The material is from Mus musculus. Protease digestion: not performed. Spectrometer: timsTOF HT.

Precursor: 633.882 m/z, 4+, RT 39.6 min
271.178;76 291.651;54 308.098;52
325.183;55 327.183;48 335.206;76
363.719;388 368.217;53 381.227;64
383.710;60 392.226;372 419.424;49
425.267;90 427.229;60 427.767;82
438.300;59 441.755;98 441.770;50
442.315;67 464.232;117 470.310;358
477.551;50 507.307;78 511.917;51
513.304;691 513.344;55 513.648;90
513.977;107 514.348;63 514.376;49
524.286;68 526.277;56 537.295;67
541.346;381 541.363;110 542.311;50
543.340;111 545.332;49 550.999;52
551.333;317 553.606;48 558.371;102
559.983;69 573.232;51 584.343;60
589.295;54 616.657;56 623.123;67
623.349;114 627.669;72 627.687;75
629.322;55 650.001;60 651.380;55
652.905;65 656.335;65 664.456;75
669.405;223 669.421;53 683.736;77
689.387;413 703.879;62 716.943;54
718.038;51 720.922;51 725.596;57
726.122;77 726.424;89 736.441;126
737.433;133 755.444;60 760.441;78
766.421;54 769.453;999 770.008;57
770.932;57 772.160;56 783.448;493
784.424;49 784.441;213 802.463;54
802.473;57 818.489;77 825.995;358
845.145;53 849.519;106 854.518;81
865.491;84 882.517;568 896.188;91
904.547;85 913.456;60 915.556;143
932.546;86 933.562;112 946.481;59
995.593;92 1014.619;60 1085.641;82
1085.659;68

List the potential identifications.
RVTIAQGGVLPNIQAVLLPKKTES, 0.99

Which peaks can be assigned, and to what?
271.178 → b5^2
335.206 → b6^2
363.719 → b7^2
383.710 → b8-17^2
392.226 → b8^2
427.229 → internal NIQA
441.755 → b9^2
442.315 → a4
464.232 → y4
470.310 → b4
513.304 → y14^3
524.286 → internal PNIQA
541.346 → b5
543.340 → y10^2
550.999 → y15^3
584.343 → internal PKKTE
623.349 → internal PNIQAV
651.380 → b13-18^2
669.405 → b6
689.387 → y6
720.922 → y13^2
726.424 → b7
760.441 → y14-18^2
766.421 → b8-17
769.453 → y14^2
783.448 → b8
802.463 → y7
825.995 → y15^2
854.518 → a9
865.491 → b9-17
882.517 → b9
915.556 → y8
932.546 → y18^2
995.593 → b10
1014.619 → y9
1085.659 → y10